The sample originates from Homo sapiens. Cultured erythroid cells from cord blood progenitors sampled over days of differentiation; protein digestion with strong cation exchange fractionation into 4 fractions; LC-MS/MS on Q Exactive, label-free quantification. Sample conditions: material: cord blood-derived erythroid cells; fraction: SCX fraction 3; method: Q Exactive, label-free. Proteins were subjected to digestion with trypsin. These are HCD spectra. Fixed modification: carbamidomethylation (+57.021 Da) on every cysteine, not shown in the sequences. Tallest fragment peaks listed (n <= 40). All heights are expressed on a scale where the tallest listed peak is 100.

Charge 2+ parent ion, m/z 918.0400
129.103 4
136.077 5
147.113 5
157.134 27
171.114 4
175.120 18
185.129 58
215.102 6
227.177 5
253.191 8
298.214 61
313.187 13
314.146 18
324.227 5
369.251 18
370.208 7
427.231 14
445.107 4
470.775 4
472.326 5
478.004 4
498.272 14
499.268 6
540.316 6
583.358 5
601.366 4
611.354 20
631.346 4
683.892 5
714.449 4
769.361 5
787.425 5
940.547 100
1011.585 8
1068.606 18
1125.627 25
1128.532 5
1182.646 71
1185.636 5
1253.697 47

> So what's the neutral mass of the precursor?
Applying (m/z − 1.00728) × 2 yields 1834.065 Da.

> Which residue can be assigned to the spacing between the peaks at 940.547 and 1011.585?
Taking the difference yields 71.038, in agreement with alanine (A), residue mass 71.037.

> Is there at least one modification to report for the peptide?
No, nothing to report.

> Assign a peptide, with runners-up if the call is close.
KRALIAGGGAPEIELALR
Confidence in the match: high, 90%

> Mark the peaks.
940.547	y8
1182.646	y12
298.214	internal ALI
185.129	internal AL
1253.697	y13
157.134	internal AL-CO
1125.627	y11
369.251	internal ALIA
1068.606	y10
175.120	y1
1011.585	y9
472.326	y4
683.892	y14++
583.358	y5-H2O
227.177	internal LI
601.366	y5
714.449	y6

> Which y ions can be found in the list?
y1, y4, y5, y6, y8, y9, y10, y11, y12, y13 and y14.

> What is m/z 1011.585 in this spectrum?
m/z 1011.585: y9, the last 9 residues (APEIELALR), charge 1+.